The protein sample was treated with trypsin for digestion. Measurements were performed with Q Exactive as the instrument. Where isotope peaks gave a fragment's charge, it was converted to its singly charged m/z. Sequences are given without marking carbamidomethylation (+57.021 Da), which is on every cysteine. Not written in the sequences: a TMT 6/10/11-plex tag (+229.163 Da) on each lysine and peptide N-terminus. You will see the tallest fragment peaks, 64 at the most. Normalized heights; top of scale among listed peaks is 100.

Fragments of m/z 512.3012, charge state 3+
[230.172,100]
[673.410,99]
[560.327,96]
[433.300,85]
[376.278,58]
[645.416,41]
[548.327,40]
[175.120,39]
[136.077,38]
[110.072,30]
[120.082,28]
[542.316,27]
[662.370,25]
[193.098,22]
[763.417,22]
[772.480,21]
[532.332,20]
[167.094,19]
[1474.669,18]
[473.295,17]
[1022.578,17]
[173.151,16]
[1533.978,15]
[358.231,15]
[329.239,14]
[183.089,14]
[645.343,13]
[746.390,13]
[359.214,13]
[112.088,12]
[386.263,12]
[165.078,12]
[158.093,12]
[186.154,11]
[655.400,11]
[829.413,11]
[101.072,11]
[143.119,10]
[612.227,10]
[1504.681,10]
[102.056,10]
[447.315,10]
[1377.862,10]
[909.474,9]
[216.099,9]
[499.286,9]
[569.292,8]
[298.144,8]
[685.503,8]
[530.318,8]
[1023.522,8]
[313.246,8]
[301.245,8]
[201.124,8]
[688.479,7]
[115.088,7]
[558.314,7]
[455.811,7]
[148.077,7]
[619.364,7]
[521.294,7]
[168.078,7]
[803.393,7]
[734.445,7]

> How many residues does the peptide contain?
Its length is 11 residues.

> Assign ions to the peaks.
376.28: y(1) +K
433.30: y(2) +G
548.33: y(3) +D
662.37: y(4) +N
763.42: y(5) +T
329.24: b(1) +V
386.26: b(2) +G
473.30: b(3) +S
560.33: b(4) +S
673.41: b(5) +L
772.48: b(6) +V
530.32: y(3)-H2O
645.34: y(4)-NH3
746.39: y(5)-NH3
542.32: b(4)-H2O
655.40: b(5)-H2O
301.25: a(1)
532.33: a(4)
645.42: a(5)
201.12: int SL
216.10: int TN
230.17: tag ion

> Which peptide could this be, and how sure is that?
VGSSLVTNDGK (99%)

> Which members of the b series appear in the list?
b1, b2, b3, b4, b5 and b6.